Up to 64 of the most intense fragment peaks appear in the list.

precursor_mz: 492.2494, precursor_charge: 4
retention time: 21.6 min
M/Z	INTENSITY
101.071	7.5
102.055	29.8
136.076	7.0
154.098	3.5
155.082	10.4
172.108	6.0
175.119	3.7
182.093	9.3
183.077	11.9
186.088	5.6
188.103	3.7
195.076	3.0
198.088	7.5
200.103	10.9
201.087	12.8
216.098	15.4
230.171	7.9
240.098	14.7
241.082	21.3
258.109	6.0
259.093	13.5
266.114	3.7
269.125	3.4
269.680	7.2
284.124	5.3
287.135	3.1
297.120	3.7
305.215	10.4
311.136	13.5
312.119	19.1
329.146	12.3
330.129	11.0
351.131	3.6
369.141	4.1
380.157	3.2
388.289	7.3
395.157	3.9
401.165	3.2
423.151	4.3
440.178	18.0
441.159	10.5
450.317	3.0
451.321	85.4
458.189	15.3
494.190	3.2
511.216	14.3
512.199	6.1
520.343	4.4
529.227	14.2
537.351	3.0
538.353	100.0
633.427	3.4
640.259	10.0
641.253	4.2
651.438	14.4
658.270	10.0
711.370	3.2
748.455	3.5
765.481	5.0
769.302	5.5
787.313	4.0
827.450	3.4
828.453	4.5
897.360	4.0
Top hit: QAEEAEEQANTNLSK(tmtpro) (very high)
Calculated monoisotopic mass: 1964.9612 Da
Precursor mass error: +3.7 ppm
Peak identities:
a1 101.07
Imm-E 102.06
a2 172.11
b2-H2O 182.09
b2-NH3 183.08
internal AN 186.09
internal NT-CO 188.10
internal NT-H2O 198.09
b2 200.10
internal AE 201.09
internal NT 216.10
internal EQ-H2O 240.10
internal EE-H2O 241.08
internal EQ 258.11
internal EE 259.09
internal ANT-H2O 269.13
y2++ 269.68
internal ANT 287.14
whole tag 305.22
b3-H2O 311.14
b3-NH3 312.12
b3 329.15
internal AEE 330.13
internal AEEA 401.17
b4-H2O 440.18
b4-NH3 441.16
y1 451.32
b4 458.19
b5-H2O 511.22
b5-NH3 512.20
y2-H2O 520.34
b5 529.23
y2 538.35
y3-H2O 633.43
b6-H2O 640.26
y3 651.44
b6 658.27
y4-NH3 748.46
y4 765.48
b7-H2O 769.30
b7 787.31
b8-H2O 897.36

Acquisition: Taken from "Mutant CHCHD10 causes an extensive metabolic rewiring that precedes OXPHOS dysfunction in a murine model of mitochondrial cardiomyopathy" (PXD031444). The material is from Mus musculus. Digestion enzyme: trypsin. The instrument in this experiment was Orbitrap Fusion Lumos; ions were fragmented by HCD.